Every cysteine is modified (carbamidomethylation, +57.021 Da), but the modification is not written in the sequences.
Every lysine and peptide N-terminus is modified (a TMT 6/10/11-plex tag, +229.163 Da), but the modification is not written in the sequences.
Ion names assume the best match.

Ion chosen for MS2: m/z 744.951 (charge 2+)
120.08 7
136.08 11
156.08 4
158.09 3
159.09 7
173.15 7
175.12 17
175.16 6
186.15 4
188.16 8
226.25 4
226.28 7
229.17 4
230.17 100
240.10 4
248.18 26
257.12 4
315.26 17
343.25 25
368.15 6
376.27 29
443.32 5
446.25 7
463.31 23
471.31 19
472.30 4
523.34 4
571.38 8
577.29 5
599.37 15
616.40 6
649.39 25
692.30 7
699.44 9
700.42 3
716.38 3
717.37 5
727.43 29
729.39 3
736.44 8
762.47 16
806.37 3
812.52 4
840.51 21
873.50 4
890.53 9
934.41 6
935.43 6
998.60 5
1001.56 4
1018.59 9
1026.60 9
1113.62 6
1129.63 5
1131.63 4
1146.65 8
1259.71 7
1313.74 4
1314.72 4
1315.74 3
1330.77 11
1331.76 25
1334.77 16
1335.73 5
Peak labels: 376.27 -> y1 +K, 463.31 -> y2 +S, 649.39 -> y3 +W, 762.47 -> y4 +L, 890.53 -> y5 +Q, 1018.59 -> y6 +Q, 1146.65 -> y7 +Q, 343.25 -> b1 +L, 471.31 -> b2 +Q, 599.37 -> b3 +Q, 727.43 -> b4 +Q, 840.51 -> b5 +L, 1026.60 -> b6 +W, 1113.62 -> b7 +S, 873.50 -> y5-NH3, 1001.56 -> y6-NH3, 315.26 -> a1, 443.32 -> a2, 571.38 -> a3, 699.44 -> a4, 812.52 -> a5, 998.60 -> a6, 736.44 -> prec-NH3^2, 257.12 -> internal-QQ, 159.09 -> imm W, 230.17 -> tag ion
Call: LQQQLWSK
Probability correct: 99%
Modified residues: only the fixed ones; Calculated monoisotopic mass: 1487.8866 Da; Explained intensity: 61%; Cleavages seen: 7 of 7; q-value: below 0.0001; Organism: Homo sapiens; Order not fixed by the main ion series: none

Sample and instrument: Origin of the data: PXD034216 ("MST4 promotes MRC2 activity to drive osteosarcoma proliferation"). Sample source (organism): Homo sapiens. Recorded for this sample: strain: SaOS-2; material: osteosarcoma cells; tmt mix: MST4 overexpression and empty vector control, three replicates each. enzyme=trypsin. Which instrument and fragmentation? Orbitrap Fusion and HCD.